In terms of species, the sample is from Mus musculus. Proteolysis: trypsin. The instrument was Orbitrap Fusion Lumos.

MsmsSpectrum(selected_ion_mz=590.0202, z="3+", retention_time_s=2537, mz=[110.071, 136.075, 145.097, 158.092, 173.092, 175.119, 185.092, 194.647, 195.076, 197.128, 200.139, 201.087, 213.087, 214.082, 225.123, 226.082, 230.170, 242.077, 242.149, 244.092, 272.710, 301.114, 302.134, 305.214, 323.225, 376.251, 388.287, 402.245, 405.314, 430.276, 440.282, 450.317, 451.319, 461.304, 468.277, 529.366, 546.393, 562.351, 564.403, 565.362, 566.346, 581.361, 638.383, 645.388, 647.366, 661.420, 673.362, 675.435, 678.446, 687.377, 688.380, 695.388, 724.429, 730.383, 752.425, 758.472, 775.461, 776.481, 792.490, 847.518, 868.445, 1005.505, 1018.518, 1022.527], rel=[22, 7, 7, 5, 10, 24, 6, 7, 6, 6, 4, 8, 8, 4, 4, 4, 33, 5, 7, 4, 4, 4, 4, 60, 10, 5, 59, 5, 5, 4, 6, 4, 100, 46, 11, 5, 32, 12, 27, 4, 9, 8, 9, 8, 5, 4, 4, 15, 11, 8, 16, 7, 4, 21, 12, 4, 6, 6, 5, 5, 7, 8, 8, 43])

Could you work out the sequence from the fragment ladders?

Precursor: m/z 590.0202; charge: 3+; neutral mass: 1767.039 Da.

y series | from C-terminus | start H2O + H+ (19.018):
y1 451.319: +432.301 = K(+304.21)
y2 564.403: +113.084 = L/I
y3 678.446: +114.043 = N
y4 792.490: +114.044 = N
Subtract the last y ion from the whole peptide (MH+): 975.56 = a gap of unknown composition

b series, read from the N-terminus, starting from a proton (1.007):
b2 546.393: +545.386 = possibly K(+304.21) + L/I
b3 675.435: +129.042 = E
b4 776.481: +101.046 = T
b5 847.518: +71.037 = A

Across the two ladders, b 847.518 to the complement of y 792.490: 129.05 = E

So far the sequence reads [545.386 Da]ETAENNLK(tmtpro), with masses in place of the unread parts. Mass does not tell L from I, so L stands for either.

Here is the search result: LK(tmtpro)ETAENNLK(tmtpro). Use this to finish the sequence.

The gap of 545.386 is LK(tmtpro), calculated 545.386.
The whole peptide comes to 1767.039 Da, against 1767.039 measured.

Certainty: 99%
Identified fragments: int. ETA (302.134), tag ion (305.214), y1 (451.319), b2-NH3 (529.366), b2 (546.393), y2 (564.403), y3-NH3 (661.420), b3 (675.435), y3 (678.446), b4-H2O (758.472), y4-NH3 (775.461), b4 (776.481), y4 (792.490), b5 (847.518)